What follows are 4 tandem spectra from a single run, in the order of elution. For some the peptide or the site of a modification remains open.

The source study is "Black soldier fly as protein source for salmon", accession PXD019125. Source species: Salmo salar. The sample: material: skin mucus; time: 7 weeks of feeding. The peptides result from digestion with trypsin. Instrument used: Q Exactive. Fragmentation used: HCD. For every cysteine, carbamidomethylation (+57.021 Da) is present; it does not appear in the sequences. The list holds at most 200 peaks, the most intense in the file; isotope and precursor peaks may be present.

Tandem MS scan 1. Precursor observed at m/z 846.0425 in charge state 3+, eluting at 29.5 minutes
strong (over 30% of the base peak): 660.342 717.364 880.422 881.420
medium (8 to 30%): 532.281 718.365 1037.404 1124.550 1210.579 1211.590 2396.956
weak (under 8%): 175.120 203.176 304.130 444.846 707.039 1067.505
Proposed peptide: FSSMGGGGGGGGGAMRSGSVYGGAGGSGVR isolated at M+2
Probability: 0.60
Next best: none in contention
Peak assignments:
880.422 → y_10
717.364 → y_9
881.420 → y_10 iso1
660.342 → y_8
1210.579 → y_14
718.365 → y_9 iso1
1211.590 → y_14 iso1
532.281 → y_6
1037.404 → b_14
304.130 → b_3-H2O
175.120 → y_1

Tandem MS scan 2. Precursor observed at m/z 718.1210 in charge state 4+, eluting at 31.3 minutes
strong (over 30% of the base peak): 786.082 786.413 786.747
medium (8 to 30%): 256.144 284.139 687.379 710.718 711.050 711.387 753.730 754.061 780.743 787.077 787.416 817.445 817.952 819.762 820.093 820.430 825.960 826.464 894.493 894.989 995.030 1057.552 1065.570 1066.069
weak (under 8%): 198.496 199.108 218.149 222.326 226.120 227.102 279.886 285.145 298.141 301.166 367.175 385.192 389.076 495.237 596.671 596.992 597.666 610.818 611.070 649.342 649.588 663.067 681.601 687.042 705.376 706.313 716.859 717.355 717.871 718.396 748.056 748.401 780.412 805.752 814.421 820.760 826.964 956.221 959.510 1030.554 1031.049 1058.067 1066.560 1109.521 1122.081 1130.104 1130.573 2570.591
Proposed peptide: AGPWTPEAAAEHPEAVRQLHREFLR isolated at M+1
Probability: 0.90
Next best: none in contention
Taxon: Salmo salar; Order not shown by the fragments: A1-P3, A9-E11, P13-R25
Peak assignments:
786.413 → y_20(3+) iso1
786.747 → y_20(3+) iso2
786.082 → y_20(3+)
787.077 → y_20(3+) iso3
710.718 → y_18(3+)
820.093 → y_21(3+) iso1
820.430 → y_21(3+) iso2
1066.069 → y_18(2+) iso1
754.061 → y_19(3+) iso1
817.952 → y_13-NH3(2+) iso1
826.464 → y_13(2+) iso1
894.493 → y_14(2+)
819.762 → y_21(3+)
711.387 → y_18(3+) iso2
825.960 → y_13(2+)
817.445 → y_13-NH3(2+)
1065.570 → y_18(2+)
894.989 → y_14(2+) iso1
753.730 → y_19(3+)
711.050 → y_18(3+) iso1
687.379 → y_17(3+) iso1
717.871 → precursor(4+)
298.141 → int. PEA
495.237 → b_5-H2O
1130.104 → y_19(2+)
826.964 → y_13(2+) iso2
820.760 → y_21(3+) iso3
687.042 → y_17(3+)
596.671 → y_14(3+)
226.120 → b_3

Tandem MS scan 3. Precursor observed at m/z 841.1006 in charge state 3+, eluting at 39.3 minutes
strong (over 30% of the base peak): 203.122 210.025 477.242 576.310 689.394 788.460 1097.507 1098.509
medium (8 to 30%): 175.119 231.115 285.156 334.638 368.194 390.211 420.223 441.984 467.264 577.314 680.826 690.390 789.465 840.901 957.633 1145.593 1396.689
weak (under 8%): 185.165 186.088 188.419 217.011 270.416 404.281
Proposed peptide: VMEDSDLKKTDIDEIVLVGGSTR isolated at M+1
Probability: 0.90
Next best: none in contention
Taxon: Salmo salar; Order not shown by the fragments: V1-M2, E3-I15, G20-T22
Peak assignments:
689.394 → y_7
576.310 → y_6
477.242 → y_5
788.460 → y_8
203.122 → a_2
1145.593 → y_21(2+)
789.465 → y_8 iso1
231.115 → b_2
577.314 → y_6 iso1
175.119 → y_1
420.223 → y_4

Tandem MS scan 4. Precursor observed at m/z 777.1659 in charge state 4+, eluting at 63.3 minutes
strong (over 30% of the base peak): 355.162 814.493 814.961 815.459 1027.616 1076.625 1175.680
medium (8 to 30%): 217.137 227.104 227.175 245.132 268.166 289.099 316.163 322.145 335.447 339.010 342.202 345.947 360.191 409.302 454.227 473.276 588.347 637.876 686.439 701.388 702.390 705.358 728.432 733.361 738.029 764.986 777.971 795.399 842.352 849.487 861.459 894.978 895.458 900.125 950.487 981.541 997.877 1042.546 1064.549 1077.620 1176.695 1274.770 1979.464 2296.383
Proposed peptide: LMEPVYLVEIQCPEQVVGGIYGVLNRK isolated at M+2
Probability: 0.90
Next best: none in contention
Taxon: Salmo salar; Order not shown by the fragments: L1-M2, E3-Y6, L7-Q11, P13-Q15, G18-I20, G22-K27
Peak assignments:
1076.625 → y_10
355.162 → int. PEQ
814.961 → y_15(2+)
1175.680 → y_11
815.459 → y_15(2+) iso1
1077.620 → y_10 iso1
894.978 → y_16(2+)
950.487 → y_17-NH3(2+)
733.361 → b_6
1274.770 → y_12
702.390 → int. PVYLVE iso1
849.487 → y_7
701.388 → int. PVYLVE
217.137 → a_2
637.876 → y_12(2+)
360.191 → int. PVY
473.276 → y_8-NH3(2+)
686.439 → y_6
342.202 → int. LVE
588.347 → y_11(2+)
245.132 → b_2